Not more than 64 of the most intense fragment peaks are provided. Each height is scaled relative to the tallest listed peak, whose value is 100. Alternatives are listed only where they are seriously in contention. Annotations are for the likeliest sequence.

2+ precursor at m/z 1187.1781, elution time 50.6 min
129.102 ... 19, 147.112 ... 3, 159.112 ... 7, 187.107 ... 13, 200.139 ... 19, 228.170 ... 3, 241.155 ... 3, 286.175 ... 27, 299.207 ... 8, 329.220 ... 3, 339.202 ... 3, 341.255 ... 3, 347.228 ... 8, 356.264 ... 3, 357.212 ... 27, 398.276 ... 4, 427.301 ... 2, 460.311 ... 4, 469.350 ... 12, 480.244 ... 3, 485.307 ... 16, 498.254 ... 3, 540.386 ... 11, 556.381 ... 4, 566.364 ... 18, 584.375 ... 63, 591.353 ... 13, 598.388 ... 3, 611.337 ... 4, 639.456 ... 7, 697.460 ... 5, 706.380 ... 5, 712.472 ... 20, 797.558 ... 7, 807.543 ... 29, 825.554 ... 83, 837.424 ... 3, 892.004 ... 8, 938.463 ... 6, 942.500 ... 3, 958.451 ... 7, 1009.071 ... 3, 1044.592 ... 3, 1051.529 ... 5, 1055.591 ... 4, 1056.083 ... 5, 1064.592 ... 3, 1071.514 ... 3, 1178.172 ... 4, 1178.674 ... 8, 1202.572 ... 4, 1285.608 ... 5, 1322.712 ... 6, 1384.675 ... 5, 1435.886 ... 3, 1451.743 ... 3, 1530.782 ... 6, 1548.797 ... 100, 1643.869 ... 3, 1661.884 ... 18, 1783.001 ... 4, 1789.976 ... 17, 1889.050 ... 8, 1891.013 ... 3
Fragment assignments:
147.112  y1 +K
347.228  y3 +TV
460.311  y4 +L
591.353  y5 +M
706.380  y6 +D
837.424  y7 +M
938.463  y8 +T
1322.712  y12
1451.743  y13 +E
1548.797  y14 +P
1661.884  y15 +I
1789.976  y16 +K
1889.050  y17 +V
1009.071  y18++ +K
1044.592  y19++ +A
187.107  b2 +SV
286.175  b3 +V
357.212  b4 +A
485.307  b5 +K
584.375  b6 +V
712.472  b7 +K
825.554  b8 +I
1435.886  b14
1783.001  b17 +TMD
892.004  b17++
1064.592  b20++ +MLT
129.102  y1-H2O
228.170  y2-H2O
329.220  y3-H2O
1530.782  y14-H2O
1643.869  y15-H2O
339.202  b4-H2O
566.364  b6-H2O
807.543  b8-H2O
1055.591  b20-H2O++
1056.083  b20-NH3++
159.112  a2
556.381  a6
797.558  a8
1178.172  precursor-H2O++
200.139  internal-AK
299.207  internal-VAK
341.255  internal-VKI
356.264  internal-KVK
398.276  internal-VVAK
427.301  internal-AKVK
469.350  internal-KVKI
498.254  internal-PEGTI
611.337  internal-PEGTIL
1178.674  precursor-H2O++ isotope
Peptide candidates: {"SVVAKVKIPEGTILTMDMLTVK": 0.99}
Modifications: none | Formula: C106H189N25O31S2 | Error: -0.3 ppm | Explained intensity: 91% | Cleavages seen: 17 of 21

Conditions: organism=Homo sapiens. The digestion used trypsin. Fragmentation = HCD.